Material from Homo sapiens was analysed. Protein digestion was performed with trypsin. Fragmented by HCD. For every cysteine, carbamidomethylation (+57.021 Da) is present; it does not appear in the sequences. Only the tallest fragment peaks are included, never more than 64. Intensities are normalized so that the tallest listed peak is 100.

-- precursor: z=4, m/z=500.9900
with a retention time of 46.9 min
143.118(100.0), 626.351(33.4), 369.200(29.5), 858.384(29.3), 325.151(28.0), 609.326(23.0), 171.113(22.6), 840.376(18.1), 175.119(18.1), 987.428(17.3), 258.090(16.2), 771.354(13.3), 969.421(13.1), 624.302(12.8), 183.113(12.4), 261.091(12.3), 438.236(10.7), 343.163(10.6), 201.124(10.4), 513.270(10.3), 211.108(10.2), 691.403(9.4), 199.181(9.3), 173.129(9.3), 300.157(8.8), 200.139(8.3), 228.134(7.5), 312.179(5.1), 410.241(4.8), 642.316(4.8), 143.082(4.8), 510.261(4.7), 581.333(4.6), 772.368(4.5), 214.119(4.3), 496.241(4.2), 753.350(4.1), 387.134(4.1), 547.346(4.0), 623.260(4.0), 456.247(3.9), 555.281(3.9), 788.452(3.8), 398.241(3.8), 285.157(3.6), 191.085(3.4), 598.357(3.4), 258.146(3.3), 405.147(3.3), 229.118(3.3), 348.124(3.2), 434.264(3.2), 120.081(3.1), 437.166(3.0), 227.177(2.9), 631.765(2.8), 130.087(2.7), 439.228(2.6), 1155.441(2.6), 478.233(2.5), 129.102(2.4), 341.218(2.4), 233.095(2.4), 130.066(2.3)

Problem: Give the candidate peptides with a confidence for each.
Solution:
- GIEVNLLGSMESESWGHR - 0.90

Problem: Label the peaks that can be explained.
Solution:
175.119,y1
312.179,y2
369.200,y3
555.281,y4
642.316,y5
771.354,y6
858.384,y7
987.428,y8
631.765,y11^2+
171.113,b2
300.157,b3
513.270,b5
626.351,b6
624.302,y5-H2O
753.350,y6-H2O
840.376,y7-H2O
969.421,y8-H2O
623.260,y11-NH3^2+
496.241,b5-NH3
609.326,b6-NH3
143.118,a2
598.357,a6
199.181,internal LL-CO
200.139,internal NL-CO
201.124,internal EV-CO
211.108,internal EV-H2O
214.119,internal VN
227.177,internal LL
228.134,internal NL
229.118,internal EV
233.095,internal ME-CO
258.146,internal LGS
261.091,internal ME
325.151,internal EVN-H2O
341.218,internal NLL
343.163,internal EVN
348.124,internal SME
398.241,internal NLLG
405.147,internal GSME
456.247,internal IEVN